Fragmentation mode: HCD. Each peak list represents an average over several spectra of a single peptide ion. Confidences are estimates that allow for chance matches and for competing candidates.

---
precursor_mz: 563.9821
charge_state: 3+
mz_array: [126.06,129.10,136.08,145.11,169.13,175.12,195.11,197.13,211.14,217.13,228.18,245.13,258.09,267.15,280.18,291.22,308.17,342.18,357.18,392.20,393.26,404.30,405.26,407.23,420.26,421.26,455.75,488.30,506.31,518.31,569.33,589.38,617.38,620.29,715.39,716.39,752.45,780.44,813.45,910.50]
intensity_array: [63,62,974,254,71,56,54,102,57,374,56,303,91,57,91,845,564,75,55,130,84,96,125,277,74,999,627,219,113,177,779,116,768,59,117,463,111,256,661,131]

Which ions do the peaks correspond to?
291.22 y1 +K(+144.10) | 569.33 y3 +FM | 716.39 y4 +F | 813.45 y5 +P | 407.23 y5++ | 910.50 y6 +P | 455.75 y6++ | 308.17 b1 +(+144.10)-Y | 421.26 b2 +I | 518.31 b3 +P | 617.38 b4 +V | 780.44 b5 +Y | 280.18 a1 | 393.26 a2 | 589.38 a4 | 752.45 a5 | 169.13 PV-CO internal | 195.11 PP internal | 197.13 PV internal | 211.14 IP internal | 217.13 PF-CO internal | 245.13 PF internal | 342.18 PPF internal | 392.20 PFF internal | 620.29 PPFFM internal | 136.08 imm(Y) | 145.11 tag ion

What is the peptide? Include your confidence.
(+144.10)-YIPVYPPFFMK(+144.10)
Probability correct: 99%

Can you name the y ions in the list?
y1, y3, y4, y5 and y6.